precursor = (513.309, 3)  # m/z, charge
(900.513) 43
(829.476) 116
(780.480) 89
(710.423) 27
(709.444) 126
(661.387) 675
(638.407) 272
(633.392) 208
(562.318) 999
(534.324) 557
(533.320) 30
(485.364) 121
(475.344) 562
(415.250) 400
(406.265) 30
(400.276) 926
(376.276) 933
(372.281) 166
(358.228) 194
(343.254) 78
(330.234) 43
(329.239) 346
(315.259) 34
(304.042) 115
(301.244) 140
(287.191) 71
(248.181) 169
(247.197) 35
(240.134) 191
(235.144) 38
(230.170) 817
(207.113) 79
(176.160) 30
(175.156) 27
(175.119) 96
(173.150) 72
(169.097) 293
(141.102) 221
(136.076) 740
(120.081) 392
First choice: [+229.1629]-QGFVPAAYVK[+229.1629] [99%]
PTMs: a TMT 6/10/11-plex tag on the N-terminus and a TMT 6/10/11-plex tag on K10
Formula: C68[13C]8H118N14[15N]2O17
Calculated monoisotopic mass: 1536.9070 Da
Share of listed intensity explained: 75%
Backbone bonds with an ion: 9 of 9
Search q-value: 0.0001
Measured neutral mass: 1536.905 Da
Peaks accounted for: immonium F at 120.08 | immonium Y at 136.08 | PA-CO internal at 141.10 | PA internal at 169.10 | whole tag at 230.17 | PAA internal at 240.13 | a1 at 330.23 | b1 at 358.23 | y1 at 376.28 | b2 at 415.25 | y2 at 475.34 | a3 at 534.32 | b3 at 562.32 | a4 at 633.39 | y3 at 638.41 | b4 at 661.39 | y4 at 709.44 | y5 at 780.48 | b6 at 829.48 | b7 at 900.51

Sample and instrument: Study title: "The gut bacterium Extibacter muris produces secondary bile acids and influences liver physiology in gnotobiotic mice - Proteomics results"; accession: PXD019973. Sample origin: Mus musculus. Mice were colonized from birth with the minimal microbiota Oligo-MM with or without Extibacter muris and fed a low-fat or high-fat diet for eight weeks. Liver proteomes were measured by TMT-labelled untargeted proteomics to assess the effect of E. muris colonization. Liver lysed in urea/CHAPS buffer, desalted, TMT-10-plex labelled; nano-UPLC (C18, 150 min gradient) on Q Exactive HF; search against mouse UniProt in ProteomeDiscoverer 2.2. Sample conditions: material: liver. Enzymatic digestion was performed using trypsin. MS instrument: Q Exactive HF.